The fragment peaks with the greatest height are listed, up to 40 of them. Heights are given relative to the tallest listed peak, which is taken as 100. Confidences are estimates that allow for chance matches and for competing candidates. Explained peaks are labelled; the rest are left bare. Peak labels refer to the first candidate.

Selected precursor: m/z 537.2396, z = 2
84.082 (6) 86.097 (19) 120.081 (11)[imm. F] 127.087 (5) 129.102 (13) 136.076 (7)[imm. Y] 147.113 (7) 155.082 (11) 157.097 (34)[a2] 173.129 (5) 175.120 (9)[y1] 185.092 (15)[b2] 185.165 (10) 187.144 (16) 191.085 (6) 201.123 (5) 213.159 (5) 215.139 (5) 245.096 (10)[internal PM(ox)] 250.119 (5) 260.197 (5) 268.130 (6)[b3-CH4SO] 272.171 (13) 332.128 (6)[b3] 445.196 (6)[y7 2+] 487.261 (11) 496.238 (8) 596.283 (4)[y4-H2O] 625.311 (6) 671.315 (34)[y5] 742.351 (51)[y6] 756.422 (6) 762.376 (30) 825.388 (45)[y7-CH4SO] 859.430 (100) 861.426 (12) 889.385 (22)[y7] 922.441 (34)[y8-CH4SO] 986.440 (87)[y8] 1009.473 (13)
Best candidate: SPM(ox)AGT(fo)FYR
Confidence: probable
Alternative assignments: -
Modified residues: oxidation on M3 and formylation on T6
Chemical formula: C47H68N12O15S
Error: -0.1 ppm
Share of listed intensity explained: 54%
Backbone bonds with an ion: 5 of 8
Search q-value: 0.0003
Order not fixed by the main ion series: G5-Y8

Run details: Derived from Arabidopsis thaliana. Experimental condition: strain: Col-0; material: root; treatment: biotin 150 µM, 1 h; extract: streptavidin pull-down of biotinylated proteins. The enzyme used for digestion was trypsin. Instrument of acquisition: Q Exactive HF. Processing: isotope clusters collapsed and converted to charge 1; other peaks left as measured.